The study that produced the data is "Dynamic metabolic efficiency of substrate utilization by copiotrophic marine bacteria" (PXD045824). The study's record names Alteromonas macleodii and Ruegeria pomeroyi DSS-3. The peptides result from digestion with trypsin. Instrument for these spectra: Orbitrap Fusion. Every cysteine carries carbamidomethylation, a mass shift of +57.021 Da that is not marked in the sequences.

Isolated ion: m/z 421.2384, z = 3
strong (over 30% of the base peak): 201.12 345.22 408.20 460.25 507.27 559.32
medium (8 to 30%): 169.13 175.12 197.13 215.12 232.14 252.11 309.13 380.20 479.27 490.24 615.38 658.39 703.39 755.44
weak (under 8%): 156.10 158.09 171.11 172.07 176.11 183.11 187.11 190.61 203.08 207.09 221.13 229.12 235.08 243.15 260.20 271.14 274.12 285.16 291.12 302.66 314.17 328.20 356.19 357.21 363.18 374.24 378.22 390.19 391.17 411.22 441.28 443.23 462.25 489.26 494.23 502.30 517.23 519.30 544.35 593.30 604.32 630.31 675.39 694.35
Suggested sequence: HNGVVPVVDLGR
Certainty: 0.99
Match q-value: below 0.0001
Organism: Ruegeria pomeroyi
Identified fragments:
158.09	y1-17
169.13	int(VP-28)
171.11	int(LG)
172.07	int(NG)
175.12	y1
197.13	int(VP)
201.12	int(DL-28)
215.12	y2-17
229.12	int(DL)
232.14	y2
235.08	b2-17
252.11	b2
271.14	int(NGV)
291.12	b3-18
302.66	b6(2+)
309.13	b3
314.17	int(VVD)
328.20	y3-17
345.22	y3
378.22	y7(2+)
380.20	a4
390.19	b4-18
391.17	b4-17
408.20	b4
411.22	int(PVVD)
443.23	y4-17
460.25	y4
479.27	a5
489.26	b5-18
490.24	b5-17
507.27	b5
559.32	y5
604.32	b6
658.39	y6
675.39	a7
703.39	b7
755.44	y7